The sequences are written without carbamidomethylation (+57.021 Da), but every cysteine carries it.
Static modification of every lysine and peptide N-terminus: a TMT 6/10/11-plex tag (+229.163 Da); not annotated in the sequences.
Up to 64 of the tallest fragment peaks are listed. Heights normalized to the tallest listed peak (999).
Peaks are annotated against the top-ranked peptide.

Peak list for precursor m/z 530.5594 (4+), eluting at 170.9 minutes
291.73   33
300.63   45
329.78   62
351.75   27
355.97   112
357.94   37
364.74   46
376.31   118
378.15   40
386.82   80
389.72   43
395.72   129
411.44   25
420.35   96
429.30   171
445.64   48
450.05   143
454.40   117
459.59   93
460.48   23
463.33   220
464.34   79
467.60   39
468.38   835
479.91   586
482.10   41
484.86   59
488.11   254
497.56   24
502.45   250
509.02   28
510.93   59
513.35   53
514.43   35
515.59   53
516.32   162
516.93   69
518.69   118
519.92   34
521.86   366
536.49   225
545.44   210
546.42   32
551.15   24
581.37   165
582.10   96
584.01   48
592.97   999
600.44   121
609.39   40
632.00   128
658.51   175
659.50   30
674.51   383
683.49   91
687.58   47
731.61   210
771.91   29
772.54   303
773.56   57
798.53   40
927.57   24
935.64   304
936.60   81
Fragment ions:
364.74 y(4)^2
376.31 y(1)
386.82 b(5)^2
395.72 y(8)^3
429.30 y(5)^2
450.05 y(9)^3
463.33 y(2)
464.34 y(2)+i
468.38 b(6)^2
479.91 y(6)^2
488.11 y(10)^3
536.49 y(7)^2
545.44 b(3)
546.42 b(3)+i
581.37 b(8)^2
592.97 y(8)^2
600.44 y(3)
632.00 b(9)^2
658.51 b(4)
659.50 b(4)+i
674.51 y(9)^2
731.61 y(10)^2
772.54 b(5)
773.56 b(5)+i
935.64 b(6)
936.60 b(6)+i
Peptide call: TTLLNYILTEQHSK (very high)
Modified residues: only the fixed ones
Formula: C90[13C]8H161N21[15N]2O28
Precursor error: -0.3 ppm
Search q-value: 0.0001
Neutral mass: 2118.208 Da
Residues the ladder does not order: T1-L3

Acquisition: Organism(s): Homo sapiens. The sample: run type: fraction series; strain: Jurkat; material: cells; health: T-cell acute lymphoblastic leukemia cell line; time: 4 hours; tmt channels: vehicle (DMSO) x3, ALV1 1 µM, ALV2 1 µM; fraction: 11. Digestion protease: trypsin. Run on Orbitrap Fusion Lumos, fragmented with CID. Fragment masses are of low resolution, good to about 0.5 m/z.